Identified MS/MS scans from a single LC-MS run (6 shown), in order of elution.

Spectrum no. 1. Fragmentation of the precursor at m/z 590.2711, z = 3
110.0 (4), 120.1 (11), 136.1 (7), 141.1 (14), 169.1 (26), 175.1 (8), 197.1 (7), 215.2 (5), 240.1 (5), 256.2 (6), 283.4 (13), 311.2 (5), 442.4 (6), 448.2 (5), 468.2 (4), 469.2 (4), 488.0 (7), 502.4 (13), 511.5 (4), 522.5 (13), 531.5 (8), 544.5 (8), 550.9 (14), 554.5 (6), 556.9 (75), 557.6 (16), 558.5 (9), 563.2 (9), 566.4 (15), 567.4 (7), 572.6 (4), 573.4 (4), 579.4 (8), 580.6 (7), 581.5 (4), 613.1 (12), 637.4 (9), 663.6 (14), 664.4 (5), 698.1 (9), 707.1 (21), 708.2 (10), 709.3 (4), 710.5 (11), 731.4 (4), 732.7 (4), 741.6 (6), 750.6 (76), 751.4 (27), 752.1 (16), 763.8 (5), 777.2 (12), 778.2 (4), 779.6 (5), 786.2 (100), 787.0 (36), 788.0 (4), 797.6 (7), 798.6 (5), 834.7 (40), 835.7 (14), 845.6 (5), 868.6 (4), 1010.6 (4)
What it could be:
1. FYHQHFNSAAPFM[+15.9949]R (0.99)
Peaks accounted for: 110.0 imm. H, 120.1 imm. F, 136.1 imm. Y, 175.1 y1, 311.2 b2, 448.2 b3, 469.2 y3, 488.0 b7^2, 531.5 b8^2, 566.4 y4, 567.4 y4 M+1, 637.4 y5

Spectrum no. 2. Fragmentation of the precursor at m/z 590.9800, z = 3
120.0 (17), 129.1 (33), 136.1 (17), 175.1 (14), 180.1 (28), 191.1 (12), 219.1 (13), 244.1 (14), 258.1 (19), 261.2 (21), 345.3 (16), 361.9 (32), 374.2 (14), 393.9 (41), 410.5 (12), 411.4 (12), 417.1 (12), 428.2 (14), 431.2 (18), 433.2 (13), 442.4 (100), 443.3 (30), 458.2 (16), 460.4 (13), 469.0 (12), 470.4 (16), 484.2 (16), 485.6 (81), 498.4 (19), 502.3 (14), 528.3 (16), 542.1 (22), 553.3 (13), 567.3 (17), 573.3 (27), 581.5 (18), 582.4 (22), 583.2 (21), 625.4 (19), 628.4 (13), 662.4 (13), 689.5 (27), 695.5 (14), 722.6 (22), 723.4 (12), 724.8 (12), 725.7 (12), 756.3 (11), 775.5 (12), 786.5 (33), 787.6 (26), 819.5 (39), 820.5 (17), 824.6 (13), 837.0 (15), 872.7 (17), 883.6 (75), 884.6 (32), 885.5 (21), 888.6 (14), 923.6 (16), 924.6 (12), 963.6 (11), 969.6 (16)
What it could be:
1. IM[+15.9949]ATLDKVPPPM[+15.9949]AAQR (0.90)
Peaks accounted for: 175.1 y1, 261.2 b2, 374.2 y3, 393.9 y7^2, 433.2 b4, 442.4 y8^2, 542.1 b10^2, 689.5 y6, 756.3 y14^2, 786.5 y7, 883.6 y8, 884.6 y8 M+1, 888.6 b8

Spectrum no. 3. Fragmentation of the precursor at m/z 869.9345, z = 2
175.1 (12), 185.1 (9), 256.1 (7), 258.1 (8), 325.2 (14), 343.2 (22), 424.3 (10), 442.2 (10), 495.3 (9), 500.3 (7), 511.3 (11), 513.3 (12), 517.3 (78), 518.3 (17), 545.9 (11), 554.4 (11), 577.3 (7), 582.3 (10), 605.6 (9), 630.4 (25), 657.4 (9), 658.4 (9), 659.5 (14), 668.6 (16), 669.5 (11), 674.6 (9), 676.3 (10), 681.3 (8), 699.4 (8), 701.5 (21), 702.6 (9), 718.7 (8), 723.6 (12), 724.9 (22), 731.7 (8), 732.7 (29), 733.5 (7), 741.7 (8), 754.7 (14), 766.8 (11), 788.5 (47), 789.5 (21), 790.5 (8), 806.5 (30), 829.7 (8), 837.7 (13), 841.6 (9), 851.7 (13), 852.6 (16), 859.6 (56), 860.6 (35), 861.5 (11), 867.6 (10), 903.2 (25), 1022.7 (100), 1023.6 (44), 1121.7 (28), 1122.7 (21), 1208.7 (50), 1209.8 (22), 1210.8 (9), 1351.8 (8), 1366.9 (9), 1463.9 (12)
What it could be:
1. TSSPSASVYASALPASSR (0.99)
Peaks accounted for: 175.1 y1, 258.1 b3-H2O, 442.2 b5-H2O, 500.3 y5-NH3, 513.3 b6-H2O, 517.3 y5, 518.3 y5 M+1, 630.4 y6, 699.4 b8-H2O, 701.5 y7, 702.6 y7 M+1, 723.6 y15-H2O^2, 732.7 y15^2, 788.5 y8, 789.5 y8 M+1, 841.6 y9-H2O, 859.6 y9, 860.6 y9 M+1, 1022.7 y10, 1023.6 y10 M+1, 1121.7 y11, 1122.7 y11 M+1, 1208.7 y12, 1209.8 y12 M+1, 1463.9 y15

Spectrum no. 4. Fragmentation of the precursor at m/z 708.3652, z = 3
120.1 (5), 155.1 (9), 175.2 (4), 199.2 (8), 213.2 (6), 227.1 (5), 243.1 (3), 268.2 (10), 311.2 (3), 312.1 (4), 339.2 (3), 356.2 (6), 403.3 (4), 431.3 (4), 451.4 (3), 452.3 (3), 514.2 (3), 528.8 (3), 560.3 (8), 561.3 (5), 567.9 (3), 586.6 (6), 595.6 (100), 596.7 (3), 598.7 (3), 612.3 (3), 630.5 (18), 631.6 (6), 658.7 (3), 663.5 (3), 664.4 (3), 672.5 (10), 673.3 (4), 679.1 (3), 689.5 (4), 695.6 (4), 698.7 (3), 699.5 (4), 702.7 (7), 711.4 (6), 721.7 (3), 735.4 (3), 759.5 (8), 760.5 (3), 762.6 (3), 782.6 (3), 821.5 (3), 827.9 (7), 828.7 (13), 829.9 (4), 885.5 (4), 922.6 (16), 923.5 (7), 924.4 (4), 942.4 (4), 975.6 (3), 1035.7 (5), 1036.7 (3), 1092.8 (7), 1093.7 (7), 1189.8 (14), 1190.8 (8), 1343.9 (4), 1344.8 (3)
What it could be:
1. QGGLLPDVPLDETVEPC[+57.0215]RK (0.90)
Peaks accounted for: 243.1 b3, 339.2 b4-NH3, 356.2 b4, 452.3 b5-NH3, 560.3 y4, 672.5 y11^2, 689.5 y5, 782.6 b15^2, 827.9 y14^2

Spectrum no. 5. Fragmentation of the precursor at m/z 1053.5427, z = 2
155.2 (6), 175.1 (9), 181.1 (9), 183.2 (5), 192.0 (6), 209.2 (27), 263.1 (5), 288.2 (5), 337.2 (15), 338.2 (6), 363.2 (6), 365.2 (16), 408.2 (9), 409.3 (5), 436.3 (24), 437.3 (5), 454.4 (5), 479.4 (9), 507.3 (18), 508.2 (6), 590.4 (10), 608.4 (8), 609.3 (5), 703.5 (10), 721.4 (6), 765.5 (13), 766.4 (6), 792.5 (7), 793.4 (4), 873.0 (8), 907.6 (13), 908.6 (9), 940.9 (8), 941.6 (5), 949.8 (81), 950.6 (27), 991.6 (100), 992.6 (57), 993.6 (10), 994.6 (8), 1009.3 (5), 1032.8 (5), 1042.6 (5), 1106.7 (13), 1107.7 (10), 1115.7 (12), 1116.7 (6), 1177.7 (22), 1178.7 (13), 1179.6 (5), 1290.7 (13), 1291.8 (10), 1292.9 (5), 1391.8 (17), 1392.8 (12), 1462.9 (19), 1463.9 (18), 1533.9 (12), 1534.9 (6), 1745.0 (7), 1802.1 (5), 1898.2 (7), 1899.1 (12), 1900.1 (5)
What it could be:
1. AHPGPLAATLADPEGWALYR (0.99)
Peaks accounted for: 175.1 y1, 181.1 a2, 209.2 b2, 288.2 b3-H2O, 363.2 b4, 765.5 y6, 766.4 y6 M+1, 949.8 y18^2, 991.6 y8, 992.6 y8 M+1, 1009.3 y19-H2O^2, 1106.7 y9, 1107.7 y9 M+1, 1115.7 b12, 1116.7 b12 M+1, 1177.7 y10, 1178.7 y10 M+1, 1290.7 y11, 1291.8 y11 M+1, 1391.8 y12, 1392.8 y12 M+1, 1462.9 y13, 1463.9 y13 M+1, 1533.9 y14, 1534.9 y14 M+1, 1898.2 y18

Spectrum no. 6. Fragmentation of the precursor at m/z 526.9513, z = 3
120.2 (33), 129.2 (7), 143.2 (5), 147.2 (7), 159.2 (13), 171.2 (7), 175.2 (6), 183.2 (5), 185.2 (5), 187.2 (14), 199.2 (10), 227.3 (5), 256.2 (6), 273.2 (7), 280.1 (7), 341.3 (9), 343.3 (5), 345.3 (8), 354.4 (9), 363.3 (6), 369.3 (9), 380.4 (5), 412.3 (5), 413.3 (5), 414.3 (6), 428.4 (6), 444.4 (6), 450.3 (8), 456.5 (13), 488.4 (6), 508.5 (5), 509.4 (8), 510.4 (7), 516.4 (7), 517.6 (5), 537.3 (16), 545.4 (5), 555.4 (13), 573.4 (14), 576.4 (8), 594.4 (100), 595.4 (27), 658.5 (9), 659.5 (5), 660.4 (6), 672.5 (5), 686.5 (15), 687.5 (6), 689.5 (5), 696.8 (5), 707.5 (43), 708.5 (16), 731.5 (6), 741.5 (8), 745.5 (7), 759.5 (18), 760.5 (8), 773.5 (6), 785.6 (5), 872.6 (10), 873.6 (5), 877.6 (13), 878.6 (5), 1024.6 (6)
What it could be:
1. VSPTGLFGLLGSSSEK (0.99)
Peaks accounted for: 120.2 imm. F, 129.2 y1-H2O, 147.2 y1, 159.2 a2, 187.2 b2, 256.2 a3, 354.4 y7^2, 363.3 y3, 380.4 b8^2, 414.3 a5, 450.3 y4, 537.3 y5, 555.4 b6, 576.4 y6-H2O, 594.4 y6, 595.4 y6 M+1, 689.5 y7-H2O, 707.5 y7, 708.5 y7 M+1, 741.5 b8-H2O, 759.5 b8, 760.5 b8 M+1, 872.6 b9, 873.6 b9 M+1, 877.6 y9, 878.6 y9 M+1

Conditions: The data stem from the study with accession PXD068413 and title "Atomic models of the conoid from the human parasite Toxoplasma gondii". Sample from Toxoplasma gondii. Protein cleavage by trypsin. What were the spectra measured on? Orbitrap Eclipse. Low-resolution MS/MS; allow 0.5 m/z on fragment masses.